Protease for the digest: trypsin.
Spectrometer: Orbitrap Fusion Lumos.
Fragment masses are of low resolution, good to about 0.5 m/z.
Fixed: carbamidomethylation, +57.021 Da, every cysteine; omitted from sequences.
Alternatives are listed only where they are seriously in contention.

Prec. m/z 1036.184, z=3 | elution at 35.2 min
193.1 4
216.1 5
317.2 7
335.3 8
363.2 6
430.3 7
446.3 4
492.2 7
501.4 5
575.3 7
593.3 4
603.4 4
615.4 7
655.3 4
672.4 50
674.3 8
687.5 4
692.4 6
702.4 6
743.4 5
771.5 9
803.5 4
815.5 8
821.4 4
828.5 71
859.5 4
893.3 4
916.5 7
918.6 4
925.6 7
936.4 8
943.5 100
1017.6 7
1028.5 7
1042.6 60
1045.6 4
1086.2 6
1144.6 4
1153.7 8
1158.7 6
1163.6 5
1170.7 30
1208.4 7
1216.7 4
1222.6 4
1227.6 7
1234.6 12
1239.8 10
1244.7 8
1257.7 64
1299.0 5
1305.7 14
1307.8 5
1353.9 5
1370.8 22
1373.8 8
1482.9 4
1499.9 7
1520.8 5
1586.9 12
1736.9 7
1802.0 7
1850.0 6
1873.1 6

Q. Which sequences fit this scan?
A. AAGYETVEDVKAASQSELSQVDGVGNALAAR
Est. probability: 99%
Lower-ranked matches: none

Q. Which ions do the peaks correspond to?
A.
y3	317.2
y4	430.3
y5	501.4
y6	615.4
y7	672.4
y8	771.5
y9	828.5
y10	943.5
y11	1042.6
y12	1170.7
y13	1257.7
y14	1370.8
y15	1499.9
y16	1586.9
y18	1802.0
y19	1873.1
y22 2+	1086.2
y24 2+	1208.4
b4	363.2
b5	492.2
b6	593.3
b7	692.4
b8	821.4
b9	936.4
b11	1163.6
b12	1234.6
b13	1305.7
b15	1520.8
b17	1736.9
b18	1850.0
y7-NH3	655.3
y12-NH3	1153.7
y13-H2O	1239.8
b6-H2O	575.3
b7-H2O	674.3
b10-H2O	1017.6
b12-H2O	1216.7
b18-H2O 2+	916.5
a4	335.3

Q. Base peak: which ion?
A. The signal at m/z 943.5 is annotated y10: the last 10 residues (DGVGNALAAR), charge 1+.

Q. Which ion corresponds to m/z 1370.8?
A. The peak at m/z 1370.8 belongs to y14, i.e. the last 14 residues (LSQVDGVGNALAAR), charge 1+.